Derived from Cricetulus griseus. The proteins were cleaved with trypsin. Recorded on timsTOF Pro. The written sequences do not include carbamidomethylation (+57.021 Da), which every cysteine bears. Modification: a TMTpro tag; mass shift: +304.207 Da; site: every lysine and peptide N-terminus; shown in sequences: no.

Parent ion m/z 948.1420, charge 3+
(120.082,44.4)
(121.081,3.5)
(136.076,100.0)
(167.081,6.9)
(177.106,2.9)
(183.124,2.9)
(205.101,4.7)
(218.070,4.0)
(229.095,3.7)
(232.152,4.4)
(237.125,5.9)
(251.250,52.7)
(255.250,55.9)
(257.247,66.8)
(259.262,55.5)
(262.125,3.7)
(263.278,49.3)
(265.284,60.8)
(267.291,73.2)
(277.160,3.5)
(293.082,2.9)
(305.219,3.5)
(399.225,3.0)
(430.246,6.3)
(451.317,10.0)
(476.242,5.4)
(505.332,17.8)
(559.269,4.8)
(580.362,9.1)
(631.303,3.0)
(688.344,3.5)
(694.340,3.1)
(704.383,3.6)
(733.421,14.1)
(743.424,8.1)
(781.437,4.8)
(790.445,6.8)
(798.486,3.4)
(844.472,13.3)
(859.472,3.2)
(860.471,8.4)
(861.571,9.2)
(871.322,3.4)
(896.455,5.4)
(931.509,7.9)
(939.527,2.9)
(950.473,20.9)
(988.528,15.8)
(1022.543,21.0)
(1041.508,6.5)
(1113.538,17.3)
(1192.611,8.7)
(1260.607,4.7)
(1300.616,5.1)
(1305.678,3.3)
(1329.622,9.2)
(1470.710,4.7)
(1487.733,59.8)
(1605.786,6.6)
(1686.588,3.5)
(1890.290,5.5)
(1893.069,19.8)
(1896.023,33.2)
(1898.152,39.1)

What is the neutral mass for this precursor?
First m/z − 1.00728, then × 3: 2841.404 Da.

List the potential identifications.
1. SLPMGCYFNIYGFGSTYEK (very strong, 99%)

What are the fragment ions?
mz,ion
120.082,imm. F
136.076,imm. Y
451.317,y1
505.332,b2
580.362,y2
733.421,b4
743.424,y3
790.445,b5
844.472,y4
931.509,y5
950.473,b6
988.528,y6
1113.538,b7
1192.611,y8
1260.607,b8
1470.710,b10-NH3
1487.733,b10